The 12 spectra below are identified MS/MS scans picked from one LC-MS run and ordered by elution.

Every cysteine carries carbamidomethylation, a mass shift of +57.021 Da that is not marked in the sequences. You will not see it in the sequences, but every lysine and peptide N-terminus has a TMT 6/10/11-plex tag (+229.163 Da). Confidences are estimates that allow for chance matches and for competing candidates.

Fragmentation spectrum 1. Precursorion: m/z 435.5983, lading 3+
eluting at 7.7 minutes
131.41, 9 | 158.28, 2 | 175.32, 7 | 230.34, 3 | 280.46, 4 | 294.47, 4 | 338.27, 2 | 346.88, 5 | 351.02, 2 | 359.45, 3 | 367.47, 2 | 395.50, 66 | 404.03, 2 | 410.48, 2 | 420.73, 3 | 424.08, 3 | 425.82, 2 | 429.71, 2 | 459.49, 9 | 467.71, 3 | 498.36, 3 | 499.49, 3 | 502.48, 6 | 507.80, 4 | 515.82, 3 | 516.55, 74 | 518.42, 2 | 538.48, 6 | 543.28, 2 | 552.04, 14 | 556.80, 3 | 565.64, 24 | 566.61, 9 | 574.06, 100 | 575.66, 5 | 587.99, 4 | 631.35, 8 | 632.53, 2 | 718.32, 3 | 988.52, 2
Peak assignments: [(175.32, "y1"), (631.35, "y5"), (718.32, "y6"), (294.47, "b1²⁺"), (395.50, "b3²⁺"), (459.49, "b4²⁺"), (516.55, "b5²⁺"), (565.64, "b6²⁺"), (632.53, "y5+i")]
Best candidate: KSDQNVR
Reliability: 99%
Bonds covered: 6 of 6
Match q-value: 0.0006
Protein match: Large ribosomal subunit protein uL1 (rplA, P0A7L2)
Taxon: Escherichia coli

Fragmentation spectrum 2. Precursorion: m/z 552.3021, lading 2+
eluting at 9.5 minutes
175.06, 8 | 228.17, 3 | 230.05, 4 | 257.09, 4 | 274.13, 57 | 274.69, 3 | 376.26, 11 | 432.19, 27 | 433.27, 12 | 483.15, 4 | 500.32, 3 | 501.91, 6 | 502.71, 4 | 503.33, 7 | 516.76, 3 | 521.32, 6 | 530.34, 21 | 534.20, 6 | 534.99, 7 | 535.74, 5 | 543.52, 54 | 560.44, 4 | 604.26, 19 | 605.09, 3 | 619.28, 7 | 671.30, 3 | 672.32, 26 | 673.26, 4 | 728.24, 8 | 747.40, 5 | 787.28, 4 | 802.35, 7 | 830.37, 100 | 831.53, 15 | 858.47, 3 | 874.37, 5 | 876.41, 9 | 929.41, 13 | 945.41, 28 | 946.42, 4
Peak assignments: [(175.06, "y1"), (274.13, "y2"), (500.32, "y4"), (672.32, "y6"), (787.28, "y7"), (432.19, "b2"), (503.33, "b3"), (604.26, "b4"), (830.37, "b6"), (929.41, "b7"), (257.09, "y2-NH3"), (483.15, "y4-NH3"), (802.35, "a6"), (543.52, "prec-H2O²⁺"), (605.09, "b4+i"), (673.26, "y6+i"), (831.53, "b6+i")]
Best candidate: SDATPEVR
Reliability: 99%
Bonds covered: 6 of 7
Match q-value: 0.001
Protein match: Probable pyruvate-flavodoxin oxidoreductase (ydbK, P52647)
Taxon: Escherichia coli

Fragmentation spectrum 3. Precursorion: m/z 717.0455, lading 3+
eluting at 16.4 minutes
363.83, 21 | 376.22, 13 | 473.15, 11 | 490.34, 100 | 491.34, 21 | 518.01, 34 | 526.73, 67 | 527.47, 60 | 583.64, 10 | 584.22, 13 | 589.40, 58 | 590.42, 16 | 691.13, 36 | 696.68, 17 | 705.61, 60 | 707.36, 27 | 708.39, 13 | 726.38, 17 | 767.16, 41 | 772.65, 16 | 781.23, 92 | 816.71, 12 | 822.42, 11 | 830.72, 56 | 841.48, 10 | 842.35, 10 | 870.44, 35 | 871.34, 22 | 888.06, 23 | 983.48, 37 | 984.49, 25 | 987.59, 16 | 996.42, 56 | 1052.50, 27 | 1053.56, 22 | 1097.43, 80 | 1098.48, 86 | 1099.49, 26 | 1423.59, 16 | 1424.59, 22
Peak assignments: [(376.22, "y1"), (490.34, "y2"), (589.40, "y3"), (726.38, "y4"), (363.83, "y4²⁺"), (841.48, "y5"), (1052.50, "y7"), (526.73, "y7²⁺"), (584.22, "y8²⁺"), (707.36, "b4"), (870.44, "b5"), (983.48, "b6"), (1097.43, "b7"), (1423.59, "b10"), (781.23, "b11²⁺"), (830.72, "b12²⁺"), (491.34, "y2+i"), (590.42, "y3+i"), (871.34, "b5+i"), (984.49, "b6+i"), (1053.56, "y7+i")]
Best candidate: GEYQYLNPNDHVNK
Reliability: 99%
Bonds covered: 9 of 13
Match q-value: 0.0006
Protein match: Aspartate ammonia-lyase (aspA, Q8XDS0)
Taxon: Escherichia coli

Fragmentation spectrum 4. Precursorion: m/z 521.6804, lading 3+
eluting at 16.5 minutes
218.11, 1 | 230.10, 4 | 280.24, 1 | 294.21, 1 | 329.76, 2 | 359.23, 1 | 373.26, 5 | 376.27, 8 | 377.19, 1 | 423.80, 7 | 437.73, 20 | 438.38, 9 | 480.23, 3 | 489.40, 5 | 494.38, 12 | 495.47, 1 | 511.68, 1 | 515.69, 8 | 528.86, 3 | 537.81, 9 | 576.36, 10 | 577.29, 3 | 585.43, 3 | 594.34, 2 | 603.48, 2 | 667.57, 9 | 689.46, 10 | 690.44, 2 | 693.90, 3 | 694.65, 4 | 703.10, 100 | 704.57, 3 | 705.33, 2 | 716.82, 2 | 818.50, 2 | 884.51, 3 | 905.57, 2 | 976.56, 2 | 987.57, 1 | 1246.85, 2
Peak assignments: [(376.27, "y1"), (489.40, "y2"), (576.36, "y3"), (689.46, "y4"), (818.50, "y5"), (905.57, "y6"), (976.56, "y7"), (329.76, "b2²⁺"), (373.26, "b3²⁺"), (437.73, "b4²⁺"), (987.57, "b5"), (494.38, "b5²⁺"), (537.81, "b6²⁺"), (594.34, "b7²⁺"), (528.86, "b6-H2O²⁺"), (585.43, "b7-H2O²⁺"), (515.69, "prec-H2O³⁺"), (377.19, "y1+i"), (577.29, "y3+i"), (690.44, "y4+i")]
Best candidate: KASEISIK
Reliability: 99%
Bonds covered: 7 of 7
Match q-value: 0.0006
Protein match: Deoxyribose-phosphate aldolase (deoC, Q8XB36)
Taxon: Escherichia coli

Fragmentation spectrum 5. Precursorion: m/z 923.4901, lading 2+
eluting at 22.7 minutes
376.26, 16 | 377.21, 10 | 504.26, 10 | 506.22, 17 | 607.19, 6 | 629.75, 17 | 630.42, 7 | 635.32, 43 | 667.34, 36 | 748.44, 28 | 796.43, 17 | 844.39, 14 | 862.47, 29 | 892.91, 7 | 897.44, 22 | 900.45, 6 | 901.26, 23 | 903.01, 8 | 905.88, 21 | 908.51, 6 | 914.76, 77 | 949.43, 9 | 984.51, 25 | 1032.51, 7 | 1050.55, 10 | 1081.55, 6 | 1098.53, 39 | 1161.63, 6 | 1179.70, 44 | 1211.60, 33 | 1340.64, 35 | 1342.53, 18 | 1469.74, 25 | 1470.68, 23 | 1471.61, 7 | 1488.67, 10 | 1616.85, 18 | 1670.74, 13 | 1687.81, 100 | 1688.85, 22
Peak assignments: [(376.26, "y1"), (504.26, "y2"), (667.34, "y3"), (796.43, "y4"), (897.44, "y5"), (984.51, "y6"), (1098.53, "y7"), (1211.60, "y8"), (1340.64, "y9"), (1469.74, "y10"), (377.21, "b1"), (506.22, "b2"), (635.32, "b3"), (748.44, "b4"), (862.47, "b5"), (949.43, "b6"), (1050.55, "b7"), (1179.70, "b8"), (1342.53, "b9"), (1081.55, "y7-NH3"), (844.39, "b5-H2O"), (1032.51, "b7-H2O"), (1161.63, "b8-H2O"), (607.19, "a3"), (914.76, "prec-H2O²⁺")]
Best candidate: FEELNSTEYQK
Reliability: 99%
Bonds covered: 10 of 10
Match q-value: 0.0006
Protein match: Energy-dependent translational throttle protein EttA (ettA, P0A9W4)
Taxon: Escherichia coli

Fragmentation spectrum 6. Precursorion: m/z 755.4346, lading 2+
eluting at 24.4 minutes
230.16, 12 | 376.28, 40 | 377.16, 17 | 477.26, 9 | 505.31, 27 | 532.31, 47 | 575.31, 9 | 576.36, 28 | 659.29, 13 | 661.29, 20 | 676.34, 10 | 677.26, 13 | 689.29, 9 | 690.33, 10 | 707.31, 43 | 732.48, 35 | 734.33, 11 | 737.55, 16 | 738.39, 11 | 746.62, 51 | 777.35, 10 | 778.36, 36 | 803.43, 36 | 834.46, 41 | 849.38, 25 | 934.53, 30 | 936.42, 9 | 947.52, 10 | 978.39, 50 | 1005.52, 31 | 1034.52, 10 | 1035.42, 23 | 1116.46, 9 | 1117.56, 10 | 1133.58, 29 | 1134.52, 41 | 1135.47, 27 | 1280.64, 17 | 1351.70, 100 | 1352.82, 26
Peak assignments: [(376.28, "y1"), (532.31, "y3"), (661.29, "y4"), (732.48, "y5"), (803.43, "y6"), (934.53, "y7"), (1005.52, "y8"), (1133.58, "y9"), (377.16, "b1"), (505.31, "b2"), (576.36, "b3"), (707.31, "b4"), (778.36, "b5"), (849.38, "b6"), (978.39, "b7"), (1035.42, "b8"), (1134.52, "b9"), (689.29, "b4-H2O"), (690.33, "b4-NH3"), (1117.56, "b9-NH3"), (477.26, "a2"), (1116.46, "b9-H2O or y9-NH3"), (746.62, "prec-H2O²⁺"), (1135.47, "b9+i")]
Best candidate: FQAMAAEGVK
Reliability: 99%
Bonds covered: 9 of 9
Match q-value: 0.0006
Protein match: FKBP-type 22 kDa peptidyl-prolyl cis-trans isomerase (fklB, P0A9L3)
Taxon: Escherichia coli

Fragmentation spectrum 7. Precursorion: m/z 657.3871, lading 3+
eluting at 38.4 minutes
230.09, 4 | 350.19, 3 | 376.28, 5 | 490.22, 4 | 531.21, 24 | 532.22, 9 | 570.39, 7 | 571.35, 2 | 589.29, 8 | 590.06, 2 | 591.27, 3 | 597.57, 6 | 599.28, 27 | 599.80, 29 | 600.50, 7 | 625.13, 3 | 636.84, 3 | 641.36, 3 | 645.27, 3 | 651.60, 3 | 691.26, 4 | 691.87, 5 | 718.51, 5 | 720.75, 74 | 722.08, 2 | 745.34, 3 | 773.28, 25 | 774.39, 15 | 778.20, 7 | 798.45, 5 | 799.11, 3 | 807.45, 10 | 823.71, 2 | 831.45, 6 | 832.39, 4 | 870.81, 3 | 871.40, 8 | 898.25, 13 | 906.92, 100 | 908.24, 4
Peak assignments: [(376.28, "y1"), (490.22, "y2"), (589.29, "y3"), (718.51, "y4"), (831.45, "y5"), (599.80, "y8²⁺"), (720.75, "y10²⁺"), (531.21, "b3"), (773.28, "b5"), (570.39, "b8²⁺"), (691.26, "b10²⁺"), (745.34, "a5"), (532.22, "b3+i"), (774.39, "b5+i")]
Best candidate: GEDIEPLRLEVNK
Reliability: 99%
Bonds covered: 7 of 12
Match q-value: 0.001
Protein match: Serine--tRNA ligase (serS, P0A8L3)
Taxon: Escherichia coli

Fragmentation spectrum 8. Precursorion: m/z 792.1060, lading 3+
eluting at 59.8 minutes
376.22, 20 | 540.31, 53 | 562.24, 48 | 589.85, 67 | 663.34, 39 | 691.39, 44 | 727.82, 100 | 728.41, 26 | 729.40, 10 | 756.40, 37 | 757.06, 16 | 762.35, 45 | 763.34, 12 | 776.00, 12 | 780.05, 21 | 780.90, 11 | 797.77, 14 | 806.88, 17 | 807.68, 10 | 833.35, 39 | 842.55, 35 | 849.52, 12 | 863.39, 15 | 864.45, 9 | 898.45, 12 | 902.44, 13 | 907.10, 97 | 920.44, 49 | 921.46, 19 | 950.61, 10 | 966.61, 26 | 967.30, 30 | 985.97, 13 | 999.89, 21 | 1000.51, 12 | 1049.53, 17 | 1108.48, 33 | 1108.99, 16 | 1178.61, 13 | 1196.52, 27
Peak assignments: [(376.22, "y1"), (562.24, "y2"), (691.39, "y3"), (762.35, "y4"), (863.39, "y5"), (920.44, "y6"), (1049.53, "y7"), (1196.52, "y8"), (950.61, "b4"), (540.31, "b5²⁺"), (1178.61, "b6"), (589.85, "b6²⁺"), (663.34, "b7²⁺"), (727.82, "b8²⁺"), (756.40, "b9²⁺"), (806.88, "b10²⁺"), (842.55, "b11²⁺"), (907.10, "b12²⁺"), (999.89, "b13²⁺"), (902.44, "y6-H2O"), (833.35, "b11-H2O²⁺"), (898.45, "b12-NH3²⁺ or b12-H2O²⁺"), (763.34, "y4+i"), (864.45, "y5+i"), (921.46, "y6+i")]
Best candidate: KEYAEVFEGTAEWK
Reliability: 99%
Bonds covered: 10 of 13
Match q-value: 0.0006
Protein match: Aconitate hydratase A (acnA, P25516)
Taxon: Escherichia coli

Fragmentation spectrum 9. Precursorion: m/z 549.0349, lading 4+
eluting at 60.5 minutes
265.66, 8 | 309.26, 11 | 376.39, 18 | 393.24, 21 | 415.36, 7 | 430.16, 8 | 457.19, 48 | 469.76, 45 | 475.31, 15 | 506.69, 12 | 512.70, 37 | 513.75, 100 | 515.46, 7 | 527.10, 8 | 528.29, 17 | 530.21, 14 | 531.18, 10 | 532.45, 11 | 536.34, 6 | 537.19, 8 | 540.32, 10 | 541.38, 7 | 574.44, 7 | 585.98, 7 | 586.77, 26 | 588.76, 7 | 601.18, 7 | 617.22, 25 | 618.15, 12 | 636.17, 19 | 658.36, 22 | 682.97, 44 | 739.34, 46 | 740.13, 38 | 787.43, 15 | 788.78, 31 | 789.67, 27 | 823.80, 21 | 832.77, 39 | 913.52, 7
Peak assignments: [(393.24, "y3"), (530.21, "y4"), (265.66, "y4²⁺"), (617.22, "y5"), (309.26, "y5²⁺"), (469.76, "y11³⁺"), (512.70, "y12³⁺"), (588.76, "y14³⁺"), (430.16, "b2"), (658.36, "b4"), (787.43, "b5"), (682.97, "b9²⁺"), (739.34, "b10²⁺"), (788.78, "b11²⁺"), (832.77, "b12²⁺"), (601.18, "b13³⁺"), (515.46, "a3"), (618.15, "y5+i")]
Best candidate: AELDEYREELVSHFAR
Reliability: 99%
Bonds covered: 8 of 15
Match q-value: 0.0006
Protein match: Z-ring associated protein G (zapG, P0ADW5)
Taxon: Escherichia coli

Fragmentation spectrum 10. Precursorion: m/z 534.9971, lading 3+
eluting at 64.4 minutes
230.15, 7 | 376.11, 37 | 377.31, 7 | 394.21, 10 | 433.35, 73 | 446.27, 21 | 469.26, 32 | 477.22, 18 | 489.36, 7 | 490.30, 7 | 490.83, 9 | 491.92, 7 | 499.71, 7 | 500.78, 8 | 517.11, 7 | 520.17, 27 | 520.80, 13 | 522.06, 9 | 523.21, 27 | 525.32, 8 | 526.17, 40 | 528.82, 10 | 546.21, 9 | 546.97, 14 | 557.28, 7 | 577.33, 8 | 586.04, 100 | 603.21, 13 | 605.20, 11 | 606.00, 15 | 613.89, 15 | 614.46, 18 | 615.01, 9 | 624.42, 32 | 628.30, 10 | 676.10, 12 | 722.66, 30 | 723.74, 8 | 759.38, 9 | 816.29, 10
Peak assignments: [(376.11, "y1"), (433.35, "y2"), (546.21, "y3"), (603.21, "y4"), (394.21, "y6²⁺"), (628.30, "b4"), (759.38, "b5"), (816.29, "b6"), (500.78, "b8²⁺"), (586.04, "b10²⁺"), (614.46, "b11²⁺"), (520.17, "b9-H2O²⁺"), (605.20, "b11-H2O²⁺"), (377.31, "y1+i")]
Best candidate: ITAIMGPSGIGK
Reliability: 99%
Bonds covered: 7 of 11
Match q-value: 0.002
Protein match: Intermembrane phospholipid transport system ATP-binding protein MlaF (mlaF, P63388)
Taxon: Escherichia coli

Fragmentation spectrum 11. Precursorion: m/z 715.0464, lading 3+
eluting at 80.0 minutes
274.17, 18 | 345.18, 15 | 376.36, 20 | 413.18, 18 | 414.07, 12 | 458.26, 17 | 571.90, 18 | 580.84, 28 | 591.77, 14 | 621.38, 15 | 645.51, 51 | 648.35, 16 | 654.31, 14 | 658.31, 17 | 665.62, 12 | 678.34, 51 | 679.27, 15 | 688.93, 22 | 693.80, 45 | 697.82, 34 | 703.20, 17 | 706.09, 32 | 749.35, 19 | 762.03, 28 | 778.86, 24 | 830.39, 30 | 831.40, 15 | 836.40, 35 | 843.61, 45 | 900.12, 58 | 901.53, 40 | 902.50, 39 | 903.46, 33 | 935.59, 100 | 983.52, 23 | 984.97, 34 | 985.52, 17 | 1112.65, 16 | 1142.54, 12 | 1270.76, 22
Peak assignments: [(274.17, "y2"), (345.18, "y3"), (458.26, "y4"), (621.38, "y5"), (678.34, "y6"), (749.35, "y7"), (836.40, "y8"), (983.52, "y9"), (658.31, "b4"), (830.39, "b6"), (901.53, "b7"), (580.84, "b10²⁺"), (654.31, "b11²⁺"), (697.82, "b12²⁺"), (762.03, "b14²⁺"), (843.61, "b15²⁺"), (900.12, "b16²⁺"), (935.59, "b17²⁺"), (984.97, "b18²⁺"), (648.35, "y13-H2O²⁺"), (1142.54, "b10-H2O"), (571.90, "b10-H2O²⁺"), (645.51, "b11-H2O²⁺"), (688.93, "b12-H2O²⁺"), (679.27, "y6+i"), (831.40, "b6+i")]
Best candidate: VIDTTAAGDSFSAGYLAVR
Reliability: 99%
Bonds covered: 12 of 18
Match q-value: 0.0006
Protein match: 2-dehydro-3-deoxygluconokinase (kdgK, P37647)
Taxon: Escherichia coli

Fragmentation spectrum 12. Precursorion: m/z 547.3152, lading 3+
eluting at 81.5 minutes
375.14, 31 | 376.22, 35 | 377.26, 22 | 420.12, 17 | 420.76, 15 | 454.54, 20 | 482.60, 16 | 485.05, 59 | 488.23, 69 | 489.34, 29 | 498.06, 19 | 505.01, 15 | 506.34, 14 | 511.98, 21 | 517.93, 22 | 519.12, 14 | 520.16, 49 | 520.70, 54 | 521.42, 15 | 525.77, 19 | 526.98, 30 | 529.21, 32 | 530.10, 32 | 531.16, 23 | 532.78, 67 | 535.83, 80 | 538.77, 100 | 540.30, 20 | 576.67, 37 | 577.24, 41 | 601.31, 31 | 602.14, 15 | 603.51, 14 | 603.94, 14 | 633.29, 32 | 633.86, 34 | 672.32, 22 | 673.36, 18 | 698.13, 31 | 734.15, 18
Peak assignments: [(375.14, "y3"), (488.23, "y4"), (601.31, "y5"), (672.32, "y6"), (506.34, "y9²⁺"), (420.12, "b7²⁺"), (485.05, "b8²⁺"), (520.70, "b9²⁺"), (577.24, "b10²⁺"), (633.86, "b11²⁺"), (698.13, "b12²⁺"), (489.34, "y4+i"), (602.14, "y5+i")]
Best candidate: GVGEGPIEAIIEAR
Reliability: 90%
Bonds covered: 7 of 13
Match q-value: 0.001
Protein match: DNA polymerase III subunit alpha (dnaE, Q8X8X5)
Taxon: Escherichia coli

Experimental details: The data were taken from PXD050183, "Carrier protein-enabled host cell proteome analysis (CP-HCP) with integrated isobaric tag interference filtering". In terms of species, the sample is from Escherichia coli. DH5-alpha E. coli grown in LB, lysed, trypsin-digested, TMT-labelled and multiplexed with varying carrier proteome and BSA; analysed on Orbitrap Fusion by data-dependent MS2 or SPS-MS3 with real-time search. The digestion used trypsin. Measured on Orbitrap Fusion (CID). MS2 resolution: low (0.5 m/z tolerance).